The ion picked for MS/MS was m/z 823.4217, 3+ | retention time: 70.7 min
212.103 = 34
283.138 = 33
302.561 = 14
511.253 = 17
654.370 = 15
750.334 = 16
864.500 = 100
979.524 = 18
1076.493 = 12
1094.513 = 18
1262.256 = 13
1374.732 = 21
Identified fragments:
internal-NP: 212.103
internal-ANP: 283.138
internal-PNALD: 511.253
y(6): 654.370
b(7): 750.334
y(8): 864.500
y(9): 979.524
b(11)-H2O: 1076.493
b(11): 1094.513
y(13): 1374.732
Proposed peptides:
* HANPC(+57.02)GIATTAPNALDPIASAHLR	0.60

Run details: Sample origin: Microbacterium sp. The sample: strain: Viu2A. Proteolysis was carried out with trypsin. MS instrument: Q Exactive HF.